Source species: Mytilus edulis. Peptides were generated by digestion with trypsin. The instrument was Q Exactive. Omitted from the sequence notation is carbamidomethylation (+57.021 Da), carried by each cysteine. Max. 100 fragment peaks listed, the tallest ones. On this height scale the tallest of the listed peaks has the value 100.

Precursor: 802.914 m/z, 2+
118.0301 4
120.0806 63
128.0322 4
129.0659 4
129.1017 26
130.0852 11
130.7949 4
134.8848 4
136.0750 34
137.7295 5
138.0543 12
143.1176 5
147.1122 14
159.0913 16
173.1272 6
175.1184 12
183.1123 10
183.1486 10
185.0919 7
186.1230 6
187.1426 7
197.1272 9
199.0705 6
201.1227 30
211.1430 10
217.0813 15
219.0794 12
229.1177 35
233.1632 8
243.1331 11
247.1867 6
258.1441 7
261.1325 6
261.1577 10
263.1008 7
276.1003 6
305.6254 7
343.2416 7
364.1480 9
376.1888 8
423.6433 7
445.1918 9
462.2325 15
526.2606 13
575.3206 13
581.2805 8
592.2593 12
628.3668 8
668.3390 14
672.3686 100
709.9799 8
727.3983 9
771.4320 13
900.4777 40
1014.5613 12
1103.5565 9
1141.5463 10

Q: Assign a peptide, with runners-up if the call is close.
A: LDTDFIEVPLWEK
How sure: confident, 99%
Could also be: none found

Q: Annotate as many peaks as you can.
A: 120.0806 -> immonium F, 129.1017 -> y1-H2O, 130.0852 -> y1-NH3, 147.1122 -> y1, 159.0913 -> immonium W, 183.1486 -> internal PL-CO, 197.1272 -> internal VP, 199.0705 -> internal DT-H2O, 201.1227 -> a2, 211.1430 -> internal PL, 217.0813 -> internal DT, 229.1177 -> b2, 233.1632 -> internal FI-CO, 243.1331 -> internal IE, 258.1441 -> y2-H2O, 261.1577 -> internal FI, 263.1008 -> internal DF, 364.1480 -> internal TDF, 445.1918 -> b4, 462.2325 -> y3, 526.2606 -> internal PLWE, 575.3206 -> y4, 592.2593 -> b5, 672.3686 -> y5, 771.4320 -> y6, 900.4777 -> y7

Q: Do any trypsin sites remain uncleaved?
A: None present.

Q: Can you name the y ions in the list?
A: y1, y3, y4, y5, y6 and y7.

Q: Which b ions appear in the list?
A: b2, b4 and b5.